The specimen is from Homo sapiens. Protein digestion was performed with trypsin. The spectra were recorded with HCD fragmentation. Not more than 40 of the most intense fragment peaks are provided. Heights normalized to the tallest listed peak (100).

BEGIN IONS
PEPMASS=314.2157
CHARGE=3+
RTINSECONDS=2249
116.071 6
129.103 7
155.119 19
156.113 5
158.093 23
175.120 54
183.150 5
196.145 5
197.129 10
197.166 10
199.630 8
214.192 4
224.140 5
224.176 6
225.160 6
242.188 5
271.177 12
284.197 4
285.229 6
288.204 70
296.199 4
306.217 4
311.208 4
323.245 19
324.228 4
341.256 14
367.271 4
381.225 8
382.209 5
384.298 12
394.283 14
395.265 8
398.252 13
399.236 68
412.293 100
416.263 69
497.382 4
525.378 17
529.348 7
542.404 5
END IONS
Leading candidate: KLVALQLR, 99%
Precursor mass error: +2.5 ppm
Intensity explained: 82%
Order not fixed by the main ion series: K1-L2
Annotation: 158.09 = y1-NH3 | 175.12 = y1 | 214.19 = a2 | 224.18 = b2-H2O | 225.16 = b2-NH3 | 242.19 = b2 | 271.18 = y2-NH3 | 284.20 = int(LVA) | 288.20 = y2 | 323.25 = b3-H2O | 324.23 = b3-NH3 | 341.26 = b3 | 384.30 = a4 | 394.28 = b4-H2O | 395.27 = b4-NH3 | 398.25 = y3-H2O | 399.24 = y3-NH3 | 412.29 = b4 | 416.26 = y3 | 497.38 = a5 | 525.38 = b5 | 529.35 = y4